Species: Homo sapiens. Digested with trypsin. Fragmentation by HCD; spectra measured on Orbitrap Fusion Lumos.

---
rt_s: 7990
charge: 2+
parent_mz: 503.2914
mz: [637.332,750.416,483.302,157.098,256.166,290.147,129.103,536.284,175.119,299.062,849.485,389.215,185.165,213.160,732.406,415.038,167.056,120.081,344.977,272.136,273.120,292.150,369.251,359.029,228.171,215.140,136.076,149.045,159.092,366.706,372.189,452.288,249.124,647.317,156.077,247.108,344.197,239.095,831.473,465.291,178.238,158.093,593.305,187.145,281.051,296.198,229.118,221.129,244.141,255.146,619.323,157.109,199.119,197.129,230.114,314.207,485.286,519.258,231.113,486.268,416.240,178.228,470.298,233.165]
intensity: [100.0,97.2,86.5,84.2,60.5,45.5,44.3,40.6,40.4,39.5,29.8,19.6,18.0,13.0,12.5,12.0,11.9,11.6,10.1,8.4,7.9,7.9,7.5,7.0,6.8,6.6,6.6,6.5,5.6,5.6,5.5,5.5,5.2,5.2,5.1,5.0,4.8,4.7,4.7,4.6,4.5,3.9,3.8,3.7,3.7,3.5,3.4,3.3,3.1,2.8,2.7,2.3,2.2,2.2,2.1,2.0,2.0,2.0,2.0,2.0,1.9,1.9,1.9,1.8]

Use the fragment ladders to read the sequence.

A precursor at m/z 503.2914 with charge 2+ means a neutral mass of 1004.568 Da.

For the y series, read from the C-terminus and start from water plus a proton (19.018):
y1 175.119: +156.101 = R
y2 290.147: +115.028 = D
y3 389.215: +99.068 = V
y4 536.284: +147.069 = F
y5 637.332: +101.048 = T
y6 750.416: +113.084 = L/I
y7 849.485: +99.069 = V
Subtract the last y ion from the whole peptide (MH+): 156.09 = a gap that may be R, or G + V (this step gives no order)

Starting from a proton (1.007), the b series reads from the N-terminus:
b? 157.098: +156.091 = a gap that may be R, or G + V (this step gives no order)
b? 256.166: +99.068 = V
b? 369.251: +113.085 = L/I
b? 470.298: +101.047 = T

So far the sequence reads <gap 156.091>VLTFVDR, with masses in place of the unread parts. Any L could be I.

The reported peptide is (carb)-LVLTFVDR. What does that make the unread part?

156.091: (carb)-L, 156.090 by calculation
The peptide's calculated mass is 1004.565 Da.

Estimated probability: 90%
Fragment annotation:
175.119  y1+
290.147  y2+
389.215  y3+
536.284  y4+
637.332  y5+
750.416  y6+
849.485  y7+
157.098  b1+
256.166  b2+
369.251  b3+
470.298  b4+
157.109  y1-H2O+
158.093  y1-NH3+
272.136  y2-H2O+
273.120  y2-NH3+
372.189  y3-NH3+
519.258  y4-NH3+
619.323  y5-H2O+
732.406  y6-H2O+
366.706  y6-H2O++
416.240  y7-H2O++
452.288  b4-H2O+
129.103  a1+
228.171  a2+
185.165  internal VL-CO
187.145  internal LT-CO
197.129  internal LT-H2O
213.160  internal VL
215.140  internal LT
221.129  internal TF-CO
231.113  internal TF-H2O
249.124  internal TF
296.198  internal VLT-H2O
314.207  internal VLT
120.081  F immonium